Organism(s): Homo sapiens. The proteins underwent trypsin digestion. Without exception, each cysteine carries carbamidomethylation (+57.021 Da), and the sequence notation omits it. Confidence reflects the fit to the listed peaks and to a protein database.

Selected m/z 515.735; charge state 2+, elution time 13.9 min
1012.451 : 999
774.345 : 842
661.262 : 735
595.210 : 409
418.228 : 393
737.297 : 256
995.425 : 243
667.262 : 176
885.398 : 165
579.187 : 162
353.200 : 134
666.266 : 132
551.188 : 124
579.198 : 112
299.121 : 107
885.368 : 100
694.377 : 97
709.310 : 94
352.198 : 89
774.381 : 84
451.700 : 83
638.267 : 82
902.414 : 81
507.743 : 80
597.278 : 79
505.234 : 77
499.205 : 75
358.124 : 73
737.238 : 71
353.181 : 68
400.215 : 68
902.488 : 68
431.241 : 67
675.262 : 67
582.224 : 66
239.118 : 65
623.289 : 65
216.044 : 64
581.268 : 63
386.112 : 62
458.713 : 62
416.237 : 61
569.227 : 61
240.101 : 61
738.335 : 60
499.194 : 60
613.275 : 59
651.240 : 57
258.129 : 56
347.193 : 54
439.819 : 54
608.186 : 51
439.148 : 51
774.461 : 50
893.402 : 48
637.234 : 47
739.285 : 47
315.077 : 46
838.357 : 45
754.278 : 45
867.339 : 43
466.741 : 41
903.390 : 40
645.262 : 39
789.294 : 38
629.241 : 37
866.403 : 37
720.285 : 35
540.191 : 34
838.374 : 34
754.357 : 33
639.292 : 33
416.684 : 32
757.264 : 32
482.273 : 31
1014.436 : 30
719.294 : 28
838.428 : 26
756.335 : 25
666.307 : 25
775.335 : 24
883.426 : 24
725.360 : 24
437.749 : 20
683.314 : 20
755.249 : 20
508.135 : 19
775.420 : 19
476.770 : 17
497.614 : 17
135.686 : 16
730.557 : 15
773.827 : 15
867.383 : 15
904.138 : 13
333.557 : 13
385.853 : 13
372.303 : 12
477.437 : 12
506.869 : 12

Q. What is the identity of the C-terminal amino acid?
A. K = lysine.

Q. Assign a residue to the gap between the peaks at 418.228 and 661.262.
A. The peaks are 243.034 apart, matching tyrosine (Y) with phosphorylation with residue mass 243.030.

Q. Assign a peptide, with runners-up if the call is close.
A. QQIY[+79.9663]AAEK
Estimated confidence: 99%
Other possibilities: nothing close

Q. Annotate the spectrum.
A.
347.193 y3
418.228 y4
661.262 y5
774.345 y6
902.414 y7
451.700 y7(2+)
400.215 y4-H2O
756.335 y6-H2O
885.368 y7-NH3
239.118 b2-H2O
240.101 b2-NH3
352.198 b3-H2O
353.181 b3-NH3
666.266 b5-H2O
667.262 b5-NH3
737.297 b6-H2O
867.339 b7-NH3
466.741 precursor-H3PO4(2+)
386.112 int Y[+79.9663]AA
499.194 int IY[+79.9663]AA
216.044 imm(Y(ph))